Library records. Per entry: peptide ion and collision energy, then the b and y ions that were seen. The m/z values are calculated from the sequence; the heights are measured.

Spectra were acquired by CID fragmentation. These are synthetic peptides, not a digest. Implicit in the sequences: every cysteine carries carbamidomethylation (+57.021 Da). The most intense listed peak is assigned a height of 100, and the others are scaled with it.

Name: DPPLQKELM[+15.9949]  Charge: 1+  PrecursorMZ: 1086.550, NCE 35
777.417 1 y6
808.420 1 b7
874.470 3 y7
921.504 6 b8
971.523 100 y8

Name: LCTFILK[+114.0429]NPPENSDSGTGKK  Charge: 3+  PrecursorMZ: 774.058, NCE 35
274.122 5 b2
375.170 2 b3
447.220 1 y9²⁺
490.298 4 y5
495.776 1 b7²⁺
522.238 2 b4
560.267 3 y11²⁺
577.330 7 y6
601.324 4 b9²⁺
608.794 55 y12²⁺
635.322 5 b5
649.850 4 b10²⁺
665.815 22 y13²⁺
692.357 2 y7
714.371 4 b11²⁺
748.406 4 b6
779.389 2 y8
786.884 11 y14²⁺
814.909 6 b13²⁺
843.426 23 y15²⁺
872.422 3 b14²⁺
893.432 3 y9
899.968 21 y16²⁺
915.938 1 b15²⁺
973.503 29 y17²⁺
990.544 6 b7
1022.475 4 y10
1023.483 2 b18²⁺
1024.026 100 y18²⁺
1087.531 4 b19²⁺
1104.042 3 y19²⁺
1104.587 12 b8
1119.528 5 y11
1201.640 1 b9
1216.580 9 y12
1298.693 3 b10
1330.623 2 y13

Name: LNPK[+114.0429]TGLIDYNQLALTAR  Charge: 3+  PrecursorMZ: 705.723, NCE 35
228.134 15 b2
246.156 8 y2
347.204 25 y3
386.737 1 y7²⁺
419.743 2 b7²⁺
443.759 6 y8²⁺
460.288 42 y4
476.285 4 b8²⁺
525.291 11 y9²⁺
531.325 84 y5
533.798 6 b9²⁺
567.325 6 b4
582.804 9 y10²⁺
615.330 13 b10²⁺
639.346 15 y11²⁺
644.409 48 y6
668.373 15 b5
672.351 13 b11²⁺
724.399 14 y13²⁺
725.394 7 b6
736.381 21 b12²⁺
772.468 20 y7
774.923 16 y14²⁺
792.923 42 b13²⁺
828.441 24 b14²⁺
838.478 15 b7
884.983 10 b15²⁺
886.510 27 y8
895.992 4 y15²⁺
935.507 38 b16²⁺
944.518 100 y16²⁺
951.562 13 b8
971.026 5 b17²⁺
1001.539 3 y17²⁺
1049.574 7 y9
1066.589 7 b9
1164.601 10 y10
1229.652 3 b10
1343.695 1 b11

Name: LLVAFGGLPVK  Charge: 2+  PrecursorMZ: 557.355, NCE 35
227.175 39 b2
246.181 1 y2
326.244 21 b3
343.234 49 y3
359.218 2 y7²⁺
397.281 17 b4
444.271 20 y9²⁺
456.318 9 y4
500.813 4 y10²⁺
513.340 17 y5
544.349 22 b5
570.361 55 y6
601.371 10 b6
658.392 9 b7
717.429 57 y7
771.476 48 b8
788.466 68 y8
868.529 1 b9
887.535 100 y9
967.598 18 b10
1000.619 2 y10

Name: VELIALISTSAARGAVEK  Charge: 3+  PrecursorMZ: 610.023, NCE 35
229.118 11 b2
342.202 7 b3
444.749 1 y9²⁺
455.286 3 b4
495.272 3 y10²⁺
526.324 3 b5
538.788 5 y11²⁺
595.330 7 y12²⁺
639.408 3 b6
651.872 9 y13²⁺
687.391 25 y14²⁺
743.933 16 y15²⁺
752.492 1 b7
800.475 100 y16²⁺
801.458 21 y8
864.996 8 y17²⁺

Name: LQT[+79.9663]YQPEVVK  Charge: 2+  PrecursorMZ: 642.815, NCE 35
242.150 17 b2
246.181 7 y2
345.250 5 y3
423.164 17 b3
474.292 5 y4
571.345 100 y5
586.227 16 b4
699.404 31 y6
714.286 28 b5
862.467 37 y7
940.381 3 b7
1039.450 5 b8
1043.481 32 y8
1138.518 4 b9

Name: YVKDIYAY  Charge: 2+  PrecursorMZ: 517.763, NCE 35
182.081 42 y1
253.118 23 y2
253.634 2 b4²⁺
263.139 21 b2
391.234 4 b3
391.708 2 b6²⁺
416.182 10 y3
427.226 19 b7²⁺
506.261 2 b4
619.345 15 b5
644.293 2 y5
772.388 69 y6
782.408 40 b6
853.445 100 b7
871.456 2 y7